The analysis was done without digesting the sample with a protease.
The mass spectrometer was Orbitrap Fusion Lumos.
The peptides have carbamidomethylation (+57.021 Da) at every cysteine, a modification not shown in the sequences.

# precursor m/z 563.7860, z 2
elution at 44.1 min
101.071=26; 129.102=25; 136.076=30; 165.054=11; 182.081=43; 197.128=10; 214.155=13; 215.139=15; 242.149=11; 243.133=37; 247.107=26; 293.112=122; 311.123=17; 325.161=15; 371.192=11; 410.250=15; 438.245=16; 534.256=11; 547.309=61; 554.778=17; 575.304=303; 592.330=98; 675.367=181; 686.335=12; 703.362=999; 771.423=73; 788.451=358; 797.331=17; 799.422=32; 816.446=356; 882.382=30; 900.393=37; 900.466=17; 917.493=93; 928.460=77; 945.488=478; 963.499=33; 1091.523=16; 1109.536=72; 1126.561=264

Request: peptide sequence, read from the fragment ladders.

The neutral mass is 1125.557 Da for the 2+ precursor at m/z 563.7860.

b series | from N-terminus | start H+ (1.007):
b? 325.161: +324.154 = residues left unassigned
b? 438.245: +113.084 = L/I
b? 575.304: +137.059 = H
b? 703.362: +128.058 = Q
b? 816.446: +113.084 = L/I
b? 945.488: +129.042 = E
Subtract the last b ion from the whole peptide (MH+, less water): 163.07 = Y

Putting the steps together: [324.154 Da]LHQLEY. This is not a full sequence. Leu and Ile weigh the same, so both are written L.

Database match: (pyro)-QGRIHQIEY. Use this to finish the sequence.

(pyro)-QGR weighs 324.155, for the gap of 324.154.
Peptide mass: 1125.557 Da (calculated).

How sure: high
Assignments: 182.081 -> y1, 311.123 -> y2, 325.161 -> b3, 438.245 -> b4, 575.304 -> b5, 703.362 -> b6, 816.446 -> b7, 945.488 -> b8, 293.112 -> y2-H2O, 534.256 -> y4-H2O, 686.335 -> b6-NH3, 799.422 -> b7-NH3, 928.460 -> b8-NH3, 410.250 -> a4, 547.309 -> a5, 675.367 -> a6, 788.451 -> a7, 917.493 -> a8, 554.778 -> p-H2O^2, 1126.561 -> p, 214.155 -> int QI-CO, 215.139 -> int IE-CO, 242.149 -> int QI, 243.133 -> int IE, 371.192 -> int QIE, 101.071 -> Q immonium, 136.076 -> Y immonium